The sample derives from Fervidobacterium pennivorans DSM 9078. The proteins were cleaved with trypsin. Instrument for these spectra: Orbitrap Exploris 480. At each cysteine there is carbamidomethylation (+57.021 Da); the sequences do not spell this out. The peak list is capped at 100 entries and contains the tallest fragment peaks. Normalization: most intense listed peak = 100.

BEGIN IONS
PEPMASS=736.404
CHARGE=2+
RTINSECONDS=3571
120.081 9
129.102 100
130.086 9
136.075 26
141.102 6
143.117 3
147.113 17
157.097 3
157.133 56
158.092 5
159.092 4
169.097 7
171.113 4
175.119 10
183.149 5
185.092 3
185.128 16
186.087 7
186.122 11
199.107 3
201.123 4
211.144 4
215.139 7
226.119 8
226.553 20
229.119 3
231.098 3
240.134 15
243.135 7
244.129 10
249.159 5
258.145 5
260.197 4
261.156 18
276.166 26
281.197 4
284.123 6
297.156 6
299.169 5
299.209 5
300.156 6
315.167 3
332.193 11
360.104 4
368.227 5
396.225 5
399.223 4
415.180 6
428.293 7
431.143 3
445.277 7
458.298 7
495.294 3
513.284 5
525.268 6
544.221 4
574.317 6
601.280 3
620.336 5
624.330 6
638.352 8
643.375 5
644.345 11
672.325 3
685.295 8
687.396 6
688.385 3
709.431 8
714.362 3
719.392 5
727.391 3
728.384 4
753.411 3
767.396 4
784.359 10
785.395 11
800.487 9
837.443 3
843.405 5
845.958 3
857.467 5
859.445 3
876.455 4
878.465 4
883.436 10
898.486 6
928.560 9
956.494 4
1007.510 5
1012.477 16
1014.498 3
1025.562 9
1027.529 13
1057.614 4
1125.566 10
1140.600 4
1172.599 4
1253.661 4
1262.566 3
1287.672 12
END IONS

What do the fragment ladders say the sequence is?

The precursor ion at m/z 736.404 carries charge 2+, so its neutral mass is 1470.793 Da.

Take water plus a proton (19.018) as the start and read the y series from the C-terminus:
y1 147.113: +128.095 = K
y2 261.156: +114.043 = N
y3 332.193: +71.037 = A
y4 445.277: +113.084 = L/I
y5 574.317: +129.040 = E
y6 687.396: +113.079 = L/I
y7 800.487: +113.091 = L/I
y9 1057.614: +257.127 = a gap that may be A + W, or E + K (this step gives no order)
y11 1287.672: +230.058 = a gap consistent with D + D
Remaining mass between the last y ion and MH+: 184.13 = a gap that may be A + L/I (this step gives no order)

From a start of one proton (1.007), the b ions read from the N-terminal end:
b2 185.128: +184.121 = a gap that may be A + L/I (this step gives no order)
b3 300.156: +115.028 = D
b4 415.180: +115.024 = D
b5 544.221: +129.041 = E
b6 672.325: +128.104 = K
b7 785.395: +113.070 = L/I
b8 898.486: +113.091 = L/I
b9 1027.529: +129.043 = E
b10 1140.600: +113.071 = L/I
From the last b ion to the whole peptide (MH+ - H2O): 313.19 = a stretch of undetermined residues

These steps get as far as [184.121]DDEKLLELANK, leaving the gaps open. L is written for L/I.

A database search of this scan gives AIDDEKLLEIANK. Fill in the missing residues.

AI accounts for the 184.121 gap (calc. 184.121).
Peptide mass: 1470.793 Da (calculated).

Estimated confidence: secure, 99%
Ions assigned: y1-H2O at 129.102 | y1-NH3 at 130.086 | y1 at 147.113 | a2 at 157.133 | b2 at 185.128 | y2-NH3 at 244.129 | y2 at 261.156 | IAN internal at 299.169 | b3 at 300.156 | y3-NH3 at 315.167 | y3 at 332.193 | DDE internal at 360.104 | b4 at 415.180 | y4 at 445.277 | b5 at 544.221 | y5 at 574.317 | y11(2+) at 644.345 | b6 at 672.325 | y6 at 687.396 | precursor-H2O(2+) at 727.391 | b7-H2O at 767.396 | b7 at 785.395 | y7 at 800.487 | b8 at 898.486 | b9 at 1027.529 | y9 at 1057.614 | b10 at 1140.600 | y11 at 1287.672